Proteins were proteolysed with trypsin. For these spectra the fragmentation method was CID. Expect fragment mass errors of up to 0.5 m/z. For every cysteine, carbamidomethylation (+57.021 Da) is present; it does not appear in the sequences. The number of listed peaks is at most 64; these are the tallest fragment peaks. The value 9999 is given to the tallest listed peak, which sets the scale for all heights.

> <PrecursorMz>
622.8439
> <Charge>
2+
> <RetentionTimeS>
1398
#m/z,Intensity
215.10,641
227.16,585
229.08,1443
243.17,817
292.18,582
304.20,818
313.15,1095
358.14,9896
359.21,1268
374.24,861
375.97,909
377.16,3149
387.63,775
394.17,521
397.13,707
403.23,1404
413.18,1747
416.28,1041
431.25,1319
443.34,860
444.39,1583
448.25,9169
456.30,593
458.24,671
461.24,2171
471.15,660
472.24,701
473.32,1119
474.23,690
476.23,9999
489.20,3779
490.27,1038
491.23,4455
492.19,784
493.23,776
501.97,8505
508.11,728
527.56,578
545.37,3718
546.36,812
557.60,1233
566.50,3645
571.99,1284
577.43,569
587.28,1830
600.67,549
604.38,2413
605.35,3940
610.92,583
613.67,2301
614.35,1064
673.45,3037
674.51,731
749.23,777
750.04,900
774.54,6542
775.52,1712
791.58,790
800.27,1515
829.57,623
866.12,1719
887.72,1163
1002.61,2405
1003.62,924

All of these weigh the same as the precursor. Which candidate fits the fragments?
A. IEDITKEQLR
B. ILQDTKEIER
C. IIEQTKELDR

Answer A: IEDITKEQLR.

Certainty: 0.99
Fragment ions:
m/z 215.10: a2
m/z 243.17: b2
m/z 358.14: b3
m/z 359.21: b3 iso1
m/z 416.28: y3
m/z 443.34: a4
m/z 444.39: y7^2+
m/z 471.15: b4
m/z 501.97: y8^2+
m/z 545.37: y4
m/z 546.36: y4 iso1
m/z 566.50: y9^2+
m/z 673.45: y5
m/z 674.51: y5 iso1
m/z 774.54: y6
m/z 775.52: y6 iso1
m/z 829.57: b7
m/z 887.72: y7
m/z 1002.61: y8
m/z 1003.62: y8 iso1